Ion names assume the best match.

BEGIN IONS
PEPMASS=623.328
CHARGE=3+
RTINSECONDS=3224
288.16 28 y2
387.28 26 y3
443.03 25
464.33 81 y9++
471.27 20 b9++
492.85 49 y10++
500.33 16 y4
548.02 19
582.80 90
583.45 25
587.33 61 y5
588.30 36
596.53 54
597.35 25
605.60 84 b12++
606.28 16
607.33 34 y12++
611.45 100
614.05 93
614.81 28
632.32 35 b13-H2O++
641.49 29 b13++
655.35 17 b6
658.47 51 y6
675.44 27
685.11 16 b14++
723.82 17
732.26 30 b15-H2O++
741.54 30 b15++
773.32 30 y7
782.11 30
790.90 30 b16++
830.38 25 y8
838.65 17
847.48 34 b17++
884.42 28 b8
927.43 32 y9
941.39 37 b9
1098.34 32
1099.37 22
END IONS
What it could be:
- GRAELQNDGPGDASLVLR | secure
Calculated mass: 1866.9548 Da
Intensity explained: 56%
Bonds covered: 11 of 17
Order not shown by the fragments: G1-Q6, N7-D8

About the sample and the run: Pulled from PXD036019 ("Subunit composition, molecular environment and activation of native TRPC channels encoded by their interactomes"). Species listed for the study: Mus musculus and Rattus norvegicus. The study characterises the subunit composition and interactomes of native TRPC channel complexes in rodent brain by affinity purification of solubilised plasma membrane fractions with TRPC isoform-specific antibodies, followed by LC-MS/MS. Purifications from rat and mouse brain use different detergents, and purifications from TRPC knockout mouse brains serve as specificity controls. Conditions of this sample: material: brain plasma membrane-enriched fraction; extract: solubilised in ComplexioLyte CL-91. Cleaved with trypsin. MS2 resolution: low (0.5 m/z tolerance).